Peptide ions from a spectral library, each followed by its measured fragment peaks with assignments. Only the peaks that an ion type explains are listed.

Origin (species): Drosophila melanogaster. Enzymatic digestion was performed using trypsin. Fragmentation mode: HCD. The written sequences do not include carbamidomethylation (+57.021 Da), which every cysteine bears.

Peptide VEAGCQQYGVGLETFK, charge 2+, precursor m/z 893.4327
120.081   7.6% "imm(F)"; 129.103   13.0% "y1-18"; 133.044   14.8% "imm(C(cam))"; 136.076   8.7% "imm(Y)"; 147.114   21.3% "y1"; 201.124   33.7% "a2"
218.060   12.0% "internal GC"; 229.119   67.0% "b2"; 257.126   18.1% "internal QQ"; 289.098   32.0% "internal CQ"; 294.182   19.4% "y2"; 300.157   16.3% "b3"
346.119   9.4% "internal GCQ"; 357.177   8.9% "b4"; 395.230   30.7% "y3"; 417.156   18.5% "internal CQQ"; 524.274   25.5% "y4"; 637.358   11.3% "y5"
645.268   6.5% "b6"; 694.380   91.7% "y6"; 773.329   6.6% "b7"; 793.450   17.0% "y7"; 850.471   100.0% "y8"; 1013.535   84.3% "y9"
1123.582   8.0% "y10-18"; 1124.569   28.6% "y10-17"; 1141.593   36.9% "y10"; 1251.639   6.9% "y11-18"; 1252.631   21.0% "y11-17"; 1269.652   17.0% "y11"
1429.680   9.5% "y12"; 1486.706   19.4% "y13"; 1557.739   11.7% "y14"
Assignment confidence: confident

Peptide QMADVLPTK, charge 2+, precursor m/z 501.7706
101.072   9.3% "a1"; 129.103   29.9% "y1-18"; 130.087   17.5% "y1-17"; 147.114   48.9% "y1"; 232.112   10.5% "a2"; 243.081   9.6% "b2-17"
248.162   13.0% "y2"; 327.204   10.2% "y3-18"; 345.215   100.0% "y3"; 428.161   18.2% "b4-18"; 429.145   23.2% "b4-17"; 458.299   25.3% "y4"
492.765   19.1% "parent-18^2"; 527.231   21.5% "b5-18"; 557.369   18.6% "y5"; 640.315   27.2% "b6-18"; 672.397   21.2% "y6"; 743.433   35.6% "y7"
Assignment confidence: confident

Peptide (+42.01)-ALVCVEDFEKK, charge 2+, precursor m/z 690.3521
120.081   19.8% "imm(F)"; 129.103   25.5% "y1-18"; 147.114   13.4% "y1"; 227.140   100.0% "b2"; 275.209   18.5% "y2"; 298.214   14.7% "a3"
326.208   27.4% "b3"; 551.322   17.3% "y4"; 666.349   12.6% "y5"; 795.392   25.1% "y6"; 894.459   35.7% "y7"; 1054.493   84.3% "y8"
1153.561   25.6% "y9"
Assignment confidence: confident